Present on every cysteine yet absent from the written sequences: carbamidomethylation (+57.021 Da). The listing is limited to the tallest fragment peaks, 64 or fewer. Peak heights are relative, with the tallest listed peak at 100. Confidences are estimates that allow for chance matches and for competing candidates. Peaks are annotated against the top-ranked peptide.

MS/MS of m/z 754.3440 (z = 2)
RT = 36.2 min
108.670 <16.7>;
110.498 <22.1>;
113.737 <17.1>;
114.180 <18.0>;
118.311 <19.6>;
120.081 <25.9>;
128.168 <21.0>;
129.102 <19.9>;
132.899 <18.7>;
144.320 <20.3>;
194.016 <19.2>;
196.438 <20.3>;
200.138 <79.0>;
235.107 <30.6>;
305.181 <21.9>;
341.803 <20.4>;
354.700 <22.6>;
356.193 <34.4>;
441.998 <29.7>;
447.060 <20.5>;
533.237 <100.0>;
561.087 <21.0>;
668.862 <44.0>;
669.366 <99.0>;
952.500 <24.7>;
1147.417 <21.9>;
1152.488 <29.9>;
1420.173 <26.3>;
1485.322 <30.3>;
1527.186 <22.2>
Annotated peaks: F immonium 120.081, y(1)-H2O 129.102, a(2) 200.138, b(3) 356.193, y(4) 533.237, y(9) 1152.488
Peptide call: NLQSFQEQPCEK
ID confidence: 0.60
Other possibilities: none
Observed mass: 1506.673 Da

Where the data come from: Sample species: Sparus aurata. The sample: material: skin mucus; treatment: hypoxia. The peptides come from proteins digested with trypsin. These spectra were measured on Q Exactive.